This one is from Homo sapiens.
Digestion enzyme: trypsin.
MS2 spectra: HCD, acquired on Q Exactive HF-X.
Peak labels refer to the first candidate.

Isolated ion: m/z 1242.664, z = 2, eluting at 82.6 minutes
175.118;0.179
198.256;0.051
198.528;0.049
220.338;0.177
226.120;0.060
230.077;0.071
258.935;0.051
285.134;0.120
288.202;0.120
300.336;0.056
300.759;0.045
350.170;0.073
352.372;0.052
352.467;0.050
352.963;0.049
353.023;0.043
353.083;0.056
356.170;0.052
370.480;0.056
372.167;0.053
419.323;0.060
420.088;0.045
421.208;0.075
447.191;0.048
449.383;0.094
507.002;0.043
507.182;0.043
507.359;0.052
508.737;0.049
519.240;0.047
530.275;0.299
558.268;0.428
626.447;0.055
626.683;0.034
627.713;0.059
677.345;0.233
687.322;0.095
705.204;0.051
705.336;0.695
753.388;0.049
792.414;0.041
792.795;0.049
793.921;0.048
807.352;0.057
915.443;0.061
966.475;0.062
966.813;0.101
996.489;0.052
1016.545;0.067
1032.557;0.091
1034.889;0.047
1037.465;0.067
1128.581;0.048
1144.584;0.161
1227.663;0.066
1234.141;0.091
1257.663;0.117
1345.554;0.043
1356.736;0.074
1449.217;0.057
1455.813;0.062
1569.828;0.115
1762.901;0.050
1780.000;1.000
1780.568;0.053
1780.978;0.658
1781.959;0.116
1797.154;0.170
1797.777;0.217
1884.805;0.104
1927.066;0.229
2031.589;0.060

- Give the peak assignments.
  175.118,y1 +R
288.202,y2 +I
1016.545,y9
1144.584,y10 +Q
1257.663,y11 +I
1356.736,y12 +V
1455.813,y13 +V
1780.000,y16 +PIN
1927.066,y17 +F
1032.557,y18²⁺ +H
350.170,b3 +SVY
421.208,b4 +A
558.268,b5 +H
705.336,b6 +F
1128.581,b10
1227.663,b11 +V
687.322,b6-H2O
530.275,a5
1234.141,precursor-NH3²⁺
285.134,int HF
356.170,int AHF
372.167,int YAH

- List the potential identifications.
  SVYAHFPINVVIQENGSLVEIR, 0.99

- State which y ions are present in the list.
  y1, y2, y9, y10, y11, y12, y13, y16, y17 and y18.

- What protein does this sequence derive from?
  Large ribosomal subunit protein uL6 (RPL9, P32969), residues 94 to 115.

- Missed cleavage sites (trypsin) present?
  No, none.